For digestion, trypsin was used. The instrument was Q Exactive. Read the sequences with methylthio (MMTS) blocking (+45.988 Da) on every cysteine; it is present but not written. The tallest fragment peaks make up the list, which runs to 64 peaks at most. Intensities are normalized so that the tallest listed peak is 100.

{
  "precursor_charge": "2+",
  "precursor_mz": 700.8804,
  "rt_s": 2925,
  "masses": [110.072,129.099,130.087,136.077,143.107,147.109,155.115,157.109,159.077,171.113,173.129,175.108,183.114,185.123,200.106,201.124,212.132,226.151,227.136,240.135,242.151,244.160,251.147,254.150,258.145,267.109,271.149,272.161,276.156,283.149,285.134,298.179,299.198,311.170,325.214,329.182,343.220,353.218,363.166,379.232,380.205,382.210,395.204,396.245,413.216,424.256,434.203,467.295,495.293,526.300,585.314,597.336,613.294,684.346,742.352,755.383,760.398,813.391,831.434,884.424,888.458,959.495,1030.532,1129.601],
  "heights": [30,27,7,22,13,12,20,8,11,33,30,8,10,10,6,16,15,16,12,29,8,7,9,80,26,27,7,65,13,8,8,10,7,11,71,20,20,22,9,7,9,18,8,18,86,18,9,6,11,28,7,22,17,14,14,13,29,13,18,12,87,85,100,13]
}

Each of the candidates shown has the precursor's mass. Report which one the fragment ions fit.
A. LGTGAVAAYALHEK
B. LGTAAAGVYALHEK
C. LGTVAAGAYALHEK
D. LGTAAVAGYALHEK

C (LGTVAAGAYALHEK). Count the b and y ions that match: 10 for A, 8 for B, 12 for C and 9 for D.

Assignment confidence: secure, 99%
Peaks accounted for: 110.072 (H immonium), 130.087 (y1-NH3), 136.077 (Y immonium), 159.077 (int. GT), 171.113 (b2), 173.129 (int. TV-CO), 183.114 (int. TV-H2O), 201.124 (int. TV), 242.151 (int. VAA), 254.150 (b3-H2O), 258.145 (y2-H2O), 267.109 (int. HE), 272.161 (b3), 276.156 (y2), 329.182 (int. GTVA), 353.218 (b4-H2O), 363.166 (int. AGAY), 395.204 (y3-H2O), 413.216 (y3), 424.256 (b5-H2O), 495.293 (b6-H2O), 526.300 (y4), 597.336 (y5), 760.398 (y6), 831.434 (y7), 888.458 (y8), 959.495 (y9), 1030.532 (y10), 1129.601 (y11)